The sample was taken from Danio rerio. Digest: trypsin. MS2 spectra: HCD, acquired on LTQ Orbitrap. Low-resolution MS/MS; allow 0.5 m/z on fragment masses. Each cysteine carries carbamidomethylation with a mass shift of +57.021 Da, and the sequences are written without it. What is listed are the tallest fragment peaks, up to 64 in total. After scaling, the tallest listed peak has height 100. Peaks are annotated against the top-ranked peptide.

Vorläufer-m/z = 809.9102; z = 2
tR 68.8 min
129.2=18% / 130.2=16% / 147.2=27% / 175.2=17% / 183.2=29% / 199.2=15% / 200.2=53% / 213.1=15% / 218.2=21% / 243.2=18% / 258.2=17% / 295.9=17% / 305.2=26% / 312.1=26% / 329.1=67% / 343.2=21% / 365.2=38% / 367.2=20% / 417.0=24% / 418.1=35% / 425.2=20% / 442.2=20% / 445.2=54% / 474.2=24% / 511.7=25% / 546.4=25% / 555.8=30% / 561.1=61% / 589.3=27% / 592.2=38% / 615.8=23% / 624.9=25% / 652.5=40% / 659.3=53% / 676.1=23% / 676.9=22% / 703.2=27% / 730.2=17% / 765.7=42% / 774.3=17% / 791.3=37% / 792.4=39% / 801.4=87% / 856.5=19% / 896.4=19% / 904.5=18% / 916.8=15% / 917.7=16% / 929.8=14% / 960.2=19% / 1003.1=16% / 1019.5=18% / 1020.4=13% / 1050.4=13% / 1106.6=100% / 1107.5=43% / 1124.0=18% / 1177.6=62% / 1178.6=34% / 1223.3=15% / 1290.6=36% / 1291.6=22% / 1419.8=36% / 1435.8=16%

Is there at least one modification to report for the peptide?
No, none to report.

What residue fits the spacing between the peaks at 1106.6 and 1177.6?
The distance between the peaks is 71.0, which fits the residue mass of alanine (A), 71.0.

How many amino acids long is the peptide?
15 residues long.

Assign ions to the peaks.
  147.2 y1 +K
  305.2 y3 +AS
  418.1 y4 +L
  546.4 y5 +Q
  659.3 y6 +L
  1019.5 y9 +CEA
  1106.6 y10 +S
  1177.6 y11 +A
  589.3 y11^2
  1290.6 y12 +L
  1419.8 y13 +E
  200.2 b2 +AQ
  329.1 b3 +E
  442.2 b4 +L
  183.2 b2-NH3
  312.1 b3-NH3
  425.2 b4-NH3
  801.4 prec-H2O^2
  1020.4 y9 iso1
  1107.5 y10 iso1
  1178.6 y11 iso1
  1291.6 y12 iso1

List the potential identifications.
* AQELASCEALQLASK	99%